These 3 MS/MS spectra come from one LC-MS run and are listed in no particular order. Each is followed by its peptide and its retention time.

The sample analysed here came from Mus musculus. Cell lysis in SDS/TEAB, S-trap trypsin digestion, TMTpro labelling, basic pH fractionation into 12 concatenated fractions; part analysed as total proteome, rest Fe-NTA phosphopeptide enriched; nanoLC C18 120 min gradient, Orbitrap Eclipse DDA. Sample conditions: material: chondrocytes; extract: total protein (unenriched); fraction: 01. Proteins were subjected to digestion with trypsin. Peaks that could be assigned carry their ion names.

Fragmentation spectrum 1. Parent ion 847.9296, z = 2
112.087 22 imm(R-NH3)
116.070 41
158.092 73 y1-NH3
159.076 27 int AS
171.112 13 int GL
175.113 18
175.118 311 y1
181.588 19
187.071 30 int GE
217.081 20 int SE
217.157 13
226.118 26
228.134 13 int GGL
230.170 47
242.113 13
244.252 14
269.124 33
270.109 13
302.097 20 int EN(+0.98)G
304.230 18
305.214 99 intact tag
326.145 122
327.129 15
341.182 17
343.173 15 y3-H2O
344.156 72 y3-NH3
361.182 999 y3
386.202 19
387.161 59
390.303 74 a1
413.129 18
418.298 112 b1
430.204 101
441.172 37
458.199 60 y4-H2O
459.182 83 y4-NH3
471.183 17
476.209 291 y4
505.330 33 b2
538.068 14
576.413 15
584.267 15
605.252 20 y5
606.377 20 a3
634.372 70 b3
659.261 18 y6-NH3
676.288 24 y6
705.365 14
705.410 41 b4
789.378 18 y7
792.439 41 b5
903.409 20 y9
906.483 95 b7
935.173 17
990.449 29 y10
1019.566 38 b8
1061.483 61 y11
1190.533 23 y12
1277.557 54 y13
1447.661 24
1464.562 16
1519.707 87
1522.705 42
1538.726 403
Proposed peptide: (+304.21)-LSEASGGLAEN(+0.98)GER
Confidence: almost certain, 99%
Recorded at 56.5 min

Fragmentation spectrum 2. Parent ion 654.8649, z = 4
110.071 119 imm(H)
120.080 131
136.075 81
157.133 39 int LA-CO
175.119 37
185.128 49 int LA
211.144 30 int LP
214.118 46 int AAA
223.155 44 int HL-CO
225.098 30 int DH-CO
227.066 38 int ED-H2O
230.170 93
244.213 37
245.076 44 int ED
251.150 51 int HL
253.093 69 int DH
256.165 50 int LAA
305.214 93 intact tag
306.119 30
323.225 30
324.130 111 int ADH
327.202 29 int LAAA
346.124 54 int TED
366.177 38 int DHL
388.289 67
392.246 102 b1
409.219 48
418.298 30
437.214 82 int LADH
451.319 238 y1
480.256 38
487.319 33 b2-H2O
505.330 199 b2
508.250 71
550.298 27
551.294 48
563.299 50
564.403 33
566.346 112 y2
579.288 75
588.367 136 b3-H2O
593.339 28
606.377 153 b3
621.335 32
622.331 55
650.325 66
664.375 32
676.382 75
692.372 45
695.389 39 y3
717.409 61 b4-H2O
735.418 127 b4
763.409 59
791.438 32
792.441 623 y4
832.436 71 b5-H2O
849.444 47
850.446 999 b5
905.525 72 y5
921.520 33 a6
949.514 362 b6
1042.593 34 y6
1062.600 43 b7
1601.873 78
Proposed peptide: (+304.21)-SLTEDVLAAALADHLPEDK(+304.21)
Confidence: almost certain, 99%
Recorded at 116.4 min

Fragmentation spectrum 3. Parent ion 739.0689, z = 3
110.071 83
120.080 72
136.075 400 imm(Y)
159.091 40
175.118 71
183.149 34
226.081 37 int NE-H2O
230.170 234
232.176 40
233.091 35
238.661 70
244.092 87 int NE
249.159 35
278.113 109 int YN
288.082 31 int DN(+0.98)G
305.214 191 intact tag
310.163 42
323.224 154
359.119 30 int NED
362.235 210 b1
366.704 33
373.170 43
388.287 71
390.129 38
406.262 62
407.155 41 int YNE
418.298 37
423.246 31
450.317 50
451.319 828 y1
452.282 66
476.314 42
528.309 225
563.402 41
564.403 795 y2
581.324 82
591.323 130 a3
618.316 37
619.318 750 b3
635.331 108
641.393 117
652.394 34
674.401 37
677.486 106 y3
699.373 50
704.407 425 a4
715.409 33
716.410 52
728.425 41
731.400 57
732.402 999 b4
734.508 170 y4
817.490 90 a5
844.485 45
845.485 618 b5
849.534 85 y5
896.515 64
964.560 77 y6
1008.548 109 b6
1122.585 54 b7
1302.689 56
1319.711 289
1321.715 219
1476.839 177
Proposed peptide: (+304.21)-GPC(+57.02)IIYNEDN(+0.98)GIIK(+304.21)
Confidence: almost certain, 99%
Recorded at 91.8 min